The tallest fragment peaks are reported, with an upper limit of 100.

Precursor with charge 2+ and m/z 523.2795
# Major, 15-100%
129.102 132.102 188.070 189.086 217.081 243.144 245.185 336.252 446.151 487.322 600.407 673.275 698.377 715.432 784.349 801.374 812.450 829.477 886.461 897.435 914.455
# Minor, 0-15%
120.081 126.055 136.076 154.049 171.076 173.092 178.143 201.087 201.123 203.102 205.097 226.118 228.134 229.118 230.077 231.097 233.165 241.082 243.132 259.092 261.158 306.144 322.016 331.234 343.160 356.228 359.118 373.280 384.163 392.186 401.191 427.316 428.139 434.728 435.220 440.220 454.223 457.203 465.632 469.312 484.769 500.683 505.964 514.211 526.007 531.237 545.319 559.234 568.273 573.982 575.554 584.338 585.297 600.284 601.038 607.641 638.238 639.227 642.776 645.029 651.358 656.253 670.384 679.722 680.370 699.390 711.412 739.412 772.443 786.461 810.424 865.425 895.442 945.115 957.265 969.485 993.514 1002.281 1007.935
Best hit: SENDLNKLL, firm
Modifications: none
Chemical formula: C44H76N12O17
Monoisotopic mass: 1044.5451 Da
Precursor error: -0.7 ppm
Explained intensity: 58%
Backbone bonds with an ion: 7 of 8
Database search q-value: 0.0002
Taxon: Homo sapiens
Precursor neutral mass: 1044.544 Da
Order not shown by the fragments: S1-E2
Peak assignments: y1 132.10 | a2 189.09 | int. DL-CO 201.12 | b2 217.08 | int. LN 228.13 | int. DL 229.12 | int. ND 230.08 | int. NK 243.14 | y2 245.19 | int. NDL 343.16 | int. LNK 356.23 | int. END 359.12 | y3 373.28 | b7-H2O++ 392.19 | b7++ 401.19 | b4-H2O 428.14 | b4 446.15 | int. NDLN 457.20 | y4-H2O 469.31 | y4 487.32 | a5 531.24 | b5 559.23 | y5 600.41 | b6-NH3 656.25 | b6 673.28 | y6 715.43 | b7-NH3 784.35 | b7 801.37 | y7-NH3 812.45 | y7 829.48 | a8 886.46 | b8-NH3 897.44 | b8 914.46

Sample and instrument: The sample comes from Homo sapiens. Cells lysed, HLA-I complexes immunoprecipitated with W6/32, peptides acid-eluted, RP-HPLC fractionated (odd/even pools without beta2-microglobulin), label-free LC-MS/MS on Orbitrap Fusion Lumos with de novo sequencing. Conditions of this sample: strain: C8166; material: T cell line cells; treatment: HIV-1 IIIB infection; extract: HLA class I-bound peptides (W6/32 immunoprecipitation). The peptides went into the measurement without being digested by a protease. Acquisition was done on Orbitrap Fusion Lumos.